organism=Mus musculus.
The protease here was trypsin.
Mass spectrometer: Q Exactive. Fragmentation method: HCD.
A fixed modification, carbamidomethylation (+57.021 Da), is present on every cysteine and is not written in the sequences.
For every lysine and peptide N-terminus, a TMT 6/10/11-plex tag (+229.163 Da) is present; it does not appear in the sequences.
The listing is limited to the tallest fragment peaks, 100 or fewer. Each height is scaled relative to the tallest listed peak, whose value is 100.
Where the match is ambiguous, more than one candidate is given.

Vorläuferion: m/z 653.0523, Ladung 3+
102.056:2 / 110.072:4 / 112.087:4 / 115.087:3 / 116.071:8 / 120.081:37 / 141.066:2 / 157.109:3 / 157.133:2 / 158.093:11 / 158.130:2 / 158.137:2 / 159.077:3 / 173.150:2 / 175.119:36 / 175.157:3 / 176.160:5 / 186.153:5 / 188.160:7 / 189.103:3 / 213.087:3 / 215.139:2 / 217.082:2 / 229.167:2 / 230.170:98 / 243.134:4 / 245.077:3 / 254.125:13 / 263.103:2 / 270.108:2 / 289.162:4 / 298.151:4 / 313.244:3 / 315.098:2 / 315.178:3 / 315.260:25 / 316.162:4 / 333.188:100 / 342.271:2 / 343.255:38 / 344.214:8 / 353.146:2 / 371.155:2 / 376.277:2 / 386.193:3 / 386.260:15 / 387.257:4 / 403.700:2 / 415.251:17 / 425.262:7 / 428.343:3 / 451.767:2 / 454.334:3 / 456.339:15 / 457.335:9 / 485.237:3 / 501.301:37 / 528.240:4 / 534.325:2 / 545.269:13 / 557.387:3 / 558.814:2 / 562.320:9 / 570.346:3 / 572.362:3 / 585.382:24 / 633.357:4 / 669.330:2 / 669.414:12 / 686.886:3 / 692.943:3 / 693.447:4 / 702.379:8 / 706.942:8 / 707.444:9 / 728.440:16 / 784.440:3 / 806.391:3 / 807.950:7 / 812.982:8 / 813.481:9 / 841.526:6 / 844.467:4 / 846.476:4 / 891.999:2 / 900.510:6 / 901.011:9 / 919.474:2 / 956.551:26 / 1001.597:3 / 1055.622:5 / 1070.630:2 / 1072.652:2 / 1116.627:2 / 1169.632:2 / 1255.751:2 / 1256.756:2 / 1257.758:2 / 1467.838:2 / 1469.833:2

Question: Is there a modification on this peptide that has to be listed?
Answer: Yes. On the peptide: methylation on E4.

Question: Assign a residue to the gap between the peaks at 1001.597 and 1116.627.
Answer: A gap of 115.030 fits aspartate (D), residue mass 115.027.

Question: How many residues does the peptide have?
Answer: Length: 13 residues.

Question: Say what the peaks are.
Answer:
m/z 175.119: y1
m/z 333.188: y3
m/z 545.269: y5
m/z 451.767: y6++
m/z 1001.597: y7
m/z 501.301: y7++
m/z 1116.627: y8
m/z 558.814: y8++
m/z 686.886: y10++
m/z 807.950: y12++
m/z 343.255: b1
m/z 456.339: b2
m/z 585.382: b3
m/z 728.440: b4
m/z 841.526: b5
m/z 956.551: b6
m/z 1055.622: b7
m/z 706.942: b8++
m/z 812.982: b10++
m/z 157.109: y1-H2O
m/z 158.093: y1-NH3
m/z 315.178: y3-H2O
m/z 316.162: y3-NH3
m/z 528.240: y5-NH3
m/z 315.260: a1
m/z 428.343: a2
m/z 557.387: a3
m/z 141.066: internal-GT-H2O
m/z 159.077: internal-GT
m/z 213.087: internal-PD
m/z 215.139: internal-IE-CO
m/z 243.134: internal-IE
m/z 270.108: internal-PDG
m/z 371.155: internal-PDGT
m/z 386.193: internal-IEE[Methyl]
m/z 457.335: internal-VK
m/z 570.346: internal-KPD
m/z 572.362: internal-DVK
m/z 669.414: internal-DVKP
m/z 102.056: imm(E)
m/z 112.087: imm(R-NH3)
m/z 230.170: cleaved tag
m/z 707.444: b8++ iso1
m/z 813.481: b10++ iso1

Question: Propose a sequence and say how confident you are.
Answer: IIEE[Methyl]LDVKPDGTR (confidence 0.90)

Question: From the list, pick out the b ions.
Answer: b1, b2, b3, b4, b5, b6, b7, b8 and b10.

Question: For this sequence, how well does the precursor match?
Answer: Theoretical m/z 653.0505; mass error +2.7 ppm.

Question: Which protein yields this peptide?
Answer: Collagen alpha-3(VI) chain (Col6a3, E9PWQ3), residues 861 to 873.

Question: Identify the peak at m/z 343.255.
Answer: Assignment for m/z 343.255: b1, i.e. the first residue (I), charge 1+.